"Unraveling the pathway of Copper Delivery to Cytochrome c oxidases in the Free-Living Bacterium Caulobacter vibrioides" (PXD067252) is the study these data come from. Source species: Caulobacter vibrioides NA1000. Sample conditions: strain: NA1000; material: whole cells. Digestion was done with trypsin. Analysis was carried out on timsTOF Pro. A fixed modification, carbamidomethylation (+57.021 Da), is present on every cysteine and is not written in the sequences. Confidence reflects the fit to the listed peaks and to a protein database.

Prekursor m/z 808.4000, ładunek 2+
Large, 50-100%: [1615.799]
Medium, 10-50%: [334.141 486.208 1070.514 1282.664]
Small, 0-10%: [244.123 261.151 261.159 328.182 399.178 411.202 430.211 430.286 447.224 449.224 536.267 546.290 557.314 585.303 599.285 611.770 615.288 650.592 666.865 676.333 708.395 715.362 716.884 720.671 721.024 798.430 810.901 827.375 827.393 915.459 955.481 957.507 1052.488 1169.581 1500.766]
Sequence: DAFLVDKPMISWGH (99%)
Mods: none
Error: -0.6 ppm
Intensity explained: 78%
Bonds covered: 10 of 13
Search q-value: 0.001
From protein: Sulfotransferase family protein (CCNA_01156, A0A0H3C5R1)
Precursor neutral mass: 1614.785 Da
Termini: one end was not made by the enzyme
Peaks accounted for: 261.159: internal-FL | 334.141: b3 | 399.178: y3 | 447.224: b4 | 486.208: y4 | 546.290: b5 | 585.303: y10^2+ | 599.285: y5 | 715.362: y12^2+ | 827.393: y7 | 955.481: y8 | 1052.488: y9-H2O | 1070.514: y9 | 1169.581: y10 | 1282.664: y11 | 1500.766: y13 | 1615.799: p